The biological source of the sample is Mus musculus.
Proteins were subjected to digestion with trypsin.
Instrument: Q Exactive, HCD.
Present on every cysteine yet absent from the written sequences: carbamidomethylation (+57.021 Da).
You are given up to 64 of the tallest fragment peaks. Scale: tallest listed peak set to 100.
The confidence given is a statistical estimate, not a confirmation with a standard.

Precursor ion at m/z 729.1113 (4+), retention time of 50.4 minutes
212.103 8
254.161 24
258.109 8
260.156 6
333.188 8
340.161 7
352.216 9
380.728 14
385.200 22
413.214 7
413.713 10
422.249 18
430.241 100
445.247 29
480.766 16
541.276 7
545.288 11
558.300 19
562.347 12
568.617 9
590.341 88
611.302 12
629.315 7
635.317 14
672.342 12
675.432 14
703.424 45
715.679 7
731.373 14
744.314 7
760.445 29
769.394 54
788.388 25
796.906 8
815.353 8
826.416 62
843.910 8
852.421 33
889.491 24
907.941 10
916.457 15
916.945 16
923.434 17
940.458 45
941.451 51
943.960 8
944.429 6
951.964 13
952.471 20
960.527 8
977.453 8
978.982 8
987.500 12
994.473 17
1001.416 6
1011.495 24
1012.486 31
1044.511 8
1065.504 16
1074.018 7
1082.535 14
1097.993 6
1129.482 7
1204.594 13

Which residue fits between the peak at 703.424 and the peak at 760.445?
Here the gap is 57.021, a match for glycine (G) with its residue mass of 57.021.

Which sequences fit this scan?
PRPAPAIGEAEDKENQQAANGPNQPSAR
Conf.: confident, 99%

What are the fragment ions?
int. PN = 212.103; b2 = 254.161; int. GEA = 258.109; b5²⁺ = 260.156; y3 = 333.188; int. PNQ = 340.161; b7²⁺ = 352.216; b8²⁺ = 380.728; y7²⁺ = 385.200; y4-NH3 = 413.214; y8²⁺ = 413.713; b4 = 422.249; y4 = 430.241; b9²⁺ = 445.247; b10²⁺ = 480.766; y5-NH3 = 541.276; b11²⁺ = 545.288; y5 = 558.300; a6 = 562.347; b16³⁺ = 568.617; b6 = 590.341; b17³⁺ = 611.302; y6 = 672.342; a7 = 675.432; b7 = 703.424; b21³⁺ = 715.679; b14²⁺ = 731.373; b8 = 760.445; y7 = 769.394; b15²⁺ = 788.388; y8 = 826.416; b16-NH3²⁺ = 843.910; b16²⁺ = 852.421; b9 = 889.491; b17-NH3²⁺ = 907.941; b17²⁺ = 916.457; y9-NH3 = 923.434; y9 = 940.458; b18²⁺ = 951.964; b18²⁺ isotope = 952.471; b10 = 960.527; y18²⁺ = 977.453; b19-NH3²⁺ = 978.982; y10-NH3 = 994.473; y10 = 1011.495; b20²⁺ = 1044.511; y11-NH3 = 1065.504; y11 = 1082.535; b12 = 1204.594

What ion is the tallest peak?
The signal at m/z 430.241 corresponds to y4, namely the last 4 residues (PSAR), charge 1+.

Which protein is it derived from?
Y-box-binding protein 3 (Ybx3, Q9JKB3), residues 288 to 315 (shared; other genes: 1).

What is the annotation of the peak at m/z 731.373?
The ion b14²⁺ gives the peak at m/z 731.373; it corresponds to the first 14 residues (PRPAPAIGEAEDKE), charge 2+.